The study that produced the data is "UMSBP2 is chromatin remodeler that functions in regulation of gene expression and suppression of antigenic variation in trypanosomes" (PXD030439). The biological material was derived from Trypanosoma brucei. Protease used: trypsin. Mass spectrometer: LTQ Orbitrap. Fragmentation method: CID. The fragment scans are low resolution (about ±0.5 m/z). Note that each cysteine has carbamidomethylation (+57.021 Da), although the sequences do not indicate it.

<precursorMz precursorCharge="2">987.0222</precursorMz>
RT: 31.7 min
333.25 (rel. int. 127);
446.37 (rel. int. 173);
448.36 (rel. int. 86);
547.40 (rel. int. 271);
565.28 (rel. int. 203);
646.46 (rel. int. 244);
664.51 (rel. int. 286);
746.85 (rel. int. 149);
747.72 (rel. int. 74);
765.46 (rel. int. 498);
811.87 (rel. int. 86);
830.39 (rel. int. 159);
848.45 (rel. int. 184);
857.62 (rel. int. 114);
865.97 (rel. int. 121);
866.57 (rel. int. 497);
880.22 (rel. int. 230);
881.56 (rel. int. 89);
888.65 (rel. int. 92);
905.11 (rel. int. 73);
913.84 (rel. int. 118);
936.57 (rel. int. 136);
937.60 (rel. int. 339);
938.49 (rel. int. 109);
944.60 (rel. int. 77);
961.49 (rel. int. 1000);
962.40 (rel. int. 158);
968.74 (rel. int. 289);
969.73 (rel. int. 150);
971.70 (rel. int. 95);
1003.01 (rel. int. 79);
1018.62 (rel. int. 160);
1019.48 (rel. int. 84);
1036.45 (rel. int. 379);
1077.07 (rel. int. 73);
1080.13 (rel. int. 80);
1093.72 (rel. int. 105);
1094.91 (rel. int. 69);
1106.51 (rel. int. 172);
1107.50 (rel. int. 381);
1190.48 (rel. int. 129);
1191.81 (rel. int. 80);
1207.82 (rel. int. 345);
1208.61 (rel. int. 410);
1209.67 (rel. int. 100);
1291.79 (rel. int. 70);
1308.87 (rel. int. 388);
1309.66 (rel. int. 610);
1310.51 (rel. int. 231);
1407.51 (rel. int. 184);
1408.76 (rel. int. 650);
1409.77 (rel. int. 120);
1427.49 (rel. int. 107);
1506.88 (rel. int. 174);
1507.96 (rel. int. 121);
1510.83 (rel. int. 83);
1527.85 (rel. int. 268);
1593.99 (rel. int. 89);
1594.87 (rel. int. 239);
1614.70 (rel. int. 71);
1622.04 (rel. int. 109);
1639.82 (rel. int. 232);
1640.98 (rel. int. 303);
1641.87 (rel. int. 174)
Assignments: 333.25 -> y3, 446.37 -> y4, 448.36 -> b5-H2O, 547.40 -> b6-H2O, 565.28 -> b6, 646.46 -> b7-H2O, 664.51 -> b7, 765.46 -> y7 or b8, 848.45 -> b9-H2O, 866.57 -> b9, 905.11 -> b19-H2O^2, 937.60 -> y9, 938.49 -> y9 isotope, 961.49 -> b10-H2O, 962.40 -> b10-H2O isotope, 1018.62 -> b11-H2O, 1019.48 -> b11-H2O isotope, 1036.45 -> b11, 1093.72 -> b12, 1094.91 -> b12 isotope, 1107.50 -> y11, 1208.61 -> y12, 1209.67 -> y12 isotope, 1291.79 -> y13-H2O, 1309.66 -> y13, 1310.51 -> y13 isotope, 1408.76 -> y14, 1409.77 -> y14 isotope, 1510.83 -> b16-NH3, 1527.85 -> b16, 1594.87 -> y16, 1640.98 -> b17, 1641.87 -> b17 isotope
Call: LGAHSVVTTLGGN(+0.98)GYVIGEK (75%)